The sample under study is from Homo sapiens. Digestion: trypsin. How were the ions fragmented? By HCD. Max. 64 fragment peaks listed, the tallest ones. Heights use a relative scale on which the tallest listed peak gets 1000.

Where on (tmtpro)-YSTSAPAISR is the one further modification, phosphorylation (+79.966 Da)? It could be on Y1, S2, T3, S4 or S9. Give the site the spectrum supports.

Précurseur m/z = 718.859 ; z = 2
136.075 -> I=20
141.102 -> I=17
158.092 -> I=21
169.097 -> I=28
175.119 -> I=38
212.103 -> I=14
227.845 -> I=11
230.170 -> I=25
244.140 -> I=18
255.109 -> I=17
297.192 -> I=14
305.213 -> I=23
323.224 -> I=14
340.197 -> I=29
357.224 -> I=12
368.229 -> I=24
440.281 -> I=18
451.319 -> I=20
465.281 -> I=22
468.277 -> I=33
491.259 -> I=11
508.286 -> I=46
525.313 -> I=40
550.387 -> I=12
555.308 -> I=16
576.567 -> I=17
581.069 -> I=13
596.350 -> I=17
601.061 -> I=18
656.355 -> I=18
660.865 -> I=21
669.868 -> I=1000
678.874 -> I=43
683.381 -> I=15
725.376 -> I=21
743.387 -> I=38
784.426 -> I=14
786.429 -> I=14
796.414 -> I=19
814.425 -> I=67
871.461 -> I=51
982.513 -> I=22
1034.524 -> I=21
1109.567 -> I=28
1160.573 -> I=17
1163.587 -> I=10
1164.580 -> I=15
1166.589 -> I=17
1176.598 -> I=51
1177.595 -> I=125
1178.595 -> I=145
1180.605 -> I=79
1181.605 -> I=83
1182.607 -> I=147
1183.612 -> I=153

The modified site is S9, giving (tmtpro)-YSTSAPAIS(ph)R. For b4 at 743.387, b5 at 814.425 and b7 at 982.513, S9 gives a match and placement on S4 gives none. Placement on S9 fits b4 at 743.387, b5 at 814.425 and b7 at 982.513; placement on T3 does not. The observation of b4 at 743.387, b5 at 814.425 and b7 at 982.513 is consistent with S9 and inconsistent with S2.

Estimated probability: 0.99
Explained peaks: 136.08 -> imm. Y, 141.10 -> internal AP-CO, 158.09 -> y1-NH3, 169.10 -> internal AP, 175.12 -> y1, 244.14 -> y2-H3PO4, 305.21 -> cleaved tag, 357.22 -> y3-H3PO4, 440.28 -> a1, 468.28 -> b1, 525.31 -> y5-H3PO4, 555.31 -> b2, 596.35 -> y6-H3PO4, 656.36 -> b3, 669.87 -> prec-H3PO4^2, 683.38 -> y7-H3PO4, 725.38 -> b4-H2O, 743.39 -> b4, 784.43 -> y8-H3PO4, 786.43 -> a5, 796.41 -> b5-H2O, 814.43 -> b5, 871.46 -> y9-H3PO4, 982.51 -> b7